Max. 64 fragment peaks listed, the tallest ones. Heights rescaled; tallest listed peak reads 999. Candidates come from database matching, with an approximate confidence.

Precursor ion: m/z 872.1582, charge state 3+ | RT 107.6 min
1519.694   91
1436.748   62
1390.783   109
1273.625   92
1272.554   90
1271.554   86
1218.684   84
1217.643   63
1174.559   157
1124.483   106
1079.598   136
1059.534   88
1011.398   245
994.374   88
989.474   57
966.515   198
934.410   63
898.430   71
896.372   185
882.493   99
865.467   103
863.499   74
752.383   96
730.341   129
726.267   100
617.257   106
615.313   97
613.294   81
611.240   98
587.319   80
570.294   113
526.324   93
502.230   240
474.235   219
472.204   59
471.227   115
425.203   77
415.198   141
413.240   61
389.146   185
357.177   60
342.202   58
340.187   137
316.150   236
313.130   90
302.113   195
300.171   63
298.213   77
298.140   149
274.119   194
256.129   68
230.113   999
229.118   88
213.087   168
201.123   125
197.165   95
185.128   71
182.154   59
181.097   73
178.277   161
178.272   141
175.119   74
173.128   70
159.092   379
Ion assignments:
425.203 y3 +YDK
752.383 y6 +VEV
865.467 y7 +I
966.515 y8 +T
1079.598 y9 +I
1390.783 y12 +PTL
185.128 b2 +IA
298.213 b3 +L
526.324 b5 +LD
882.493 b8 +IQD
Best match: IALLDIQDITQPTLITIVEVYDK
Conf.: fairly high, 90%
Competing matches: -
Error: +0.4 ppm | Bond coverage: 10 of 22 | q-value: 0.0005 | Protein match: Elongator complex protein 1 (IKI3, Q06706) | Organism: Saccharomyces cerevisiae | Observed mass: 2613.453 Da | Order not shown by the fragments: I1-A2, L4-D5, I6-D8, I9-Q11, P12-L14, V18-V20, Y21-K23

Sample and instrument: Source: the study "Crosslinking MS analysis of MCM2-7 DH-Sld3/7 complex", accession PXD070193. Sample from Saccharomyces cerevisiae. Crosslinking mass spectrometry was used to check the 3D organisation of the phosphorylated MCM2-7 double hexamer bound to Sld3-Sld7, especially the flexible Sld3/7 regions, in support of cryo-EM models. A single BS3-crosslinked preparation was digested and fractionated by size exclusion chromatography, and each fraction was analysed by LC-MS/MS, with some fractions injected twice. Recorded for this sample: run type: fraction series; material: purified MCM2-7 double hexamer-Sld3/Sld7 protein complex; treatment: BS3 crosslinking; dose: 5 mM BS3; extract: tryptic peptides, size exclusion enriched crosslinked peptides; fraction: SEC fraction 9. Protease used: trypsin. Analysis was carried out on Orbitrap Fusion Lumos.